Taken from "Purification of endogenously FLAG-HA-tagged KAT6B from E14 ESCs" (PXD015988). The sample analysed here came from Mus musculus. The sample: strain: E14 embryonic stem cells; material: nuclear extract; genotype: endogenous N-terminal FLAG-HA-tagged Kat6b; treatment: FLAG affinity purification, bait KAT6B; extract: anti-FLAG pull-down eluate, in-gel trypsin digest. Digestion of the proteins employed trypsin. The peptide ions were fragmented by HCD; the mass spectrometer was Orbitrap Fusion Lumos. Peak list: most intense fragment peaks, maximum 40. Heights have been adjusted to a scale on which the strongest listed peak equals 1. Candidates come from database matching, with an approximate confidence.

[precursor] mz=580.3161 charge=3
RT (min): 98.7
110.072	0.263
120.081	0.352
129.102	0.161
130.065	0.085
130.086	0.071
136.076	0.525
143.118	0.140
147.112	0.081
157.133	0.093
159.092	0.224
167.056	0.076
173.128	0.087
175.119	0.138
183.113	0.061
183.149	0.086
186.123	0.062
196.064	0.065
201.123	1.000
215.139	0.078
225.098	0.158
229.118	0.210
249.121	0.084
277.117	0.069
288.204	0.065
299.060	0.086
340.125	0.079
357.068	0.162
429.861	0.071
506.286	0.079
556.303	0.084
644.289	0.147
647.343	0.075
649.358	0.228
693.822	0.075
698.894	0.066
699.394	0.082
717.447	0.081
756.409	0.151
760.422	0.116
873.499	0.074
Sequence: DLNVSVTHLIAGEVGSK
ID confidence: 99%
Modified residues: none
Molecular formula: C75H127N21O26
Calculated mass: 1737.9261 Da
Precursor mass error: +0.2 ppm
Intensity explained: 43%
Cleavages seen: 8 of 16
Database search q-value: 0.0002
Source protein: DNA topoisomerase 2-binding protein 1 (Topbp1, Q6ZQF0)
Location: 138-154
Measured neutral mass: 1737.926 Da
Labelled peaks:
110.072	0.263 "H immonium"
120.081	0.352 "n/a"
129.102	0.161 "y(1)-H2O+"
130.065	0.085 "n/a"
130.086	0.071 "y(1)-NH3+"
136.076	0.525 "n/a"
143.118	0.140 "n/a"
147.112	0.081 "y(1)+"
157.133	0.093 "n/a"
159.092	0.224 "n/a"
167.056	0.076 "n/a"
173.128	0.087 "n/a"
175.119	0.138 "n/a"
183.113	0.061 "n/a"
183.149	0.086 "n/a"
186.123	0.062 "n/a"
196.064	0.065 "n/a"
201.123	1.000 "a(2)+"
215.139	0.078 "n/a"
225.098	0.158 "n/a"
229.118	0.210 "b(2)+"
249.121	0.084 "n/a"
277.117	0.069 "n/a"
288.204	0.065 "n/a"
299.060	0.086 "n/a"
340.125	0.079 "n/a"
357.068	0.162 "n/a"
429.861	0.071 "n/a"
506.286	0.079 "n/a"
556.303	0.084 "y(11)++"
644.289	0.147 "n/a"
647.343	0.075 "y(7)+"
649.358	0.228 "y(13)++"
693.822	0.075 "n/a"
698.894	0.066 "y(14)++"
699.394	0.082 "y(14)++ iso1"
717.447	0.081 "n/a"
756.409	0.151 "n/a"
760.422	0.116 "y(8)+"
873.499	0.074 "y(9)+"